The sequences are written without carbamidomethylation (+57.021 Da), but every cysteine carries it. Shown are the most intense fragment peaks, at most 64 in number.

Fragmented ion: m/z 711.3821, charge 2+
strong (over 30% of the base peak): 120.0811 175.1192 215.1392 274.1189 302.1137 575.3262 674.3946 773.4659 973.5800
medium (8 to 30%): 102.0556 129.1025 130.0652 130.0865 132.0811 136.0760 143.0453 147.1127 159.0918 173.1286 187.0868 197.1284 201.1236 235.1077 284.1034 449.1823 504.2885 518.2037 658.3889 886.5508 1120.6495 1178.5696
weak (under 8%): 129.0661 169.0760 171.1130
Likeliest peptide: DWFSIVVASNKR
Probability: 99%
Could also be: -
Calculated mass: 1420.7463 Da
Precursor mass error: +2.4 ppm
Bonds covered: 8 of 11
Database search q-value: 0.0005
Observed mass: 1420.750 Da
Termini: one end was not made by the enzyme
Residues whose order the peaks leave open: D1-W2, S9-K11
Explained peaks:
b2: 302.11
a2: 274.12
Imm-F: 120.08
y7: 773.47
y1: 175.12
y6: 674.39
y9: 973.58
y5: 575.33
b2-H2O: 284.10
y10: 1120.65
Imm-W: 159.09
b4-H2O: 518.20
y8: 886.55
b3: 449.18
internal-FS: 235.11
internal-SI: 201.12
internal-SI-CO: 173.13
y4: 504.29
internal-VA: 171.11

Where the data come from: Biological source: Rattus norvegicus. Sample details: method: nanoLC-MS/MS, data-dependent acquisition, label-free. Digestion: trypsin.